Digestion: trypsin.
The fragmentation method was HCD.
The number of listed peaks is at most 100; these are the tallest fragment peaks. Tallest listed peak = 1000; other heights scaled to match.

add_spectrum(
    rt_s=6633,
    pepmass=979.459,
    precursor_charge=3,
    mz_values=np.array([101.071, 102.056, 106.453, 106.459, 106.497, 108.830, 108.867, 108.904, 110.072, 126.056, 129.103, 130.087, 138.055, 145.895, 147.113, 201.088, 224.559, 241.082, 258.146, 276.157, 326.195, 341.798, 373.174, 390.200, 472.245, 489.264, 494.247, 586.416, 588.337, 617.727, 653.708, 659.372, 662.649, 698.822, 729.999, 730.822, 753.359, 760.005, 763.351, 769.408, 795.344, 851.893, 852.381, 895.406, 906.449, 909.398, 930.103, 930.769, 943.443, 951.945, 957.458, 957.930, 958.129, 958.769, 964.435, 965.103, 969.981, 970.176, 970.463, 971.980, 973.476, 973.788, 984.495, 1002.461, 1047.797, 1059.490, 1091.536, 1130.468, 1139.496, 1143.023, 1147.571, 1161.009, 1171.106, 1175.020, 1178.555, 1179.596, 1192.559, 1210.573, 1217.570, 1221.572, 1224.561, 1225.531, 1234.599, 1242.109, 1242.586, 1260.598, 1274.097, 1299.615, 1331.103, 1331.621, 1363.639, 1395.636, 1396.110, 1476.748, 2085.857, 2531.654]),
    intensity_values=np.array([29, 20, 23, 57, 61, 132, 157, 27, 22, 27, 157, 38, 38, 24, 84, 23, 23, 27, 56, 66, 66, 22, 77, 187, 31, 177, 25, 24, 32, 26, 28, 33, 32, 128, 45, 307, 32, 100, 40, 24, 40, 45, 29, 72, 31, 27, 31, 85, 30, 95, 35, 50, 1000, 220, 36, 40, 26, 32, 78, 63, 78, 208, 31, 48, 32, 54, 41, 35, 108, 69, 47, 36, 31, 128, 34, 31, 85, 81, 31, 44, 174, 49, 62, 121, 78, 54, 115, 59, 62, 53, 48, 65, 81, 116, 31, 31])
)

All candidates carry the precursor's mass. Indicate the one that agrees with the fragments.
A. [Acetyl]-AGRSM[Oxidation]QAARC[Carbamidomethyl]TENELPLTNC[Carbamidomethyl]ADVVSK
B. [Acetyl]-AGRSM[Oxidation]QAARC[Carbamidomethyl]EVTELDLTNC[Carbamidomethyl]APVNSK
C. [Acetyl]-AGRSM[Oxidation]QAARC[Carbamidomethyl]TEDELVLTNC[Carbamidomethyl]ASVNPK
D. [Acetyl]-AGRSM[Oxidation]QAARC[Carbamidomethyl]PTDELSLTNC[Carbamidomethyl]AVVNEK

D, [Acetyl]-AGRSM[Oxidation]QAARC[Carbamidomethyl]PTDELSLTNC[Carbamidomethyl]AVVNEK.

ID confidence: 0.99
Matched peaks: Imm-Q = 101.071 | Imm-E = 102.056 | y1-H2O = 129.103 | y1-NH3 = 130.087 | y1 = 147.113 | y2-H2O = 258.146 | y2 = 276.157 | y3-NH3 = 373.174 | y3 = 390.200 | y4-NH3 = 472.245 | y4 = 489.264 | b9++ = 494.247 | y5 = 588.337 | y6 = 659.372 | b13++ = 730.822 | b14++ = 795.344 | b15++ = 851.893 | b16++ = 895.406 | b17-NH3++ = 943.443 | b17++ = 951.945 | prec-CH4SO+++ = 958.129 | b9-NH3 = 970.463 | prec-H2O+++ = 973.476 | prec-NH3+++ = 973.788 | b18++ = 1002.461 | b19++ = 1059.490 | b10-NH3 = 1130.468 | b20++ = 1139.496 | y10 = 1147.571 | b21++ = 1175.020 | y11-NH3 = 1217.570 | b22++ = 1224.561 | y11 = 1234.599 | b23++ = 1274.097 | b24++ = 1331.103 | b25++ = 1395.636 | y13 = 1476.748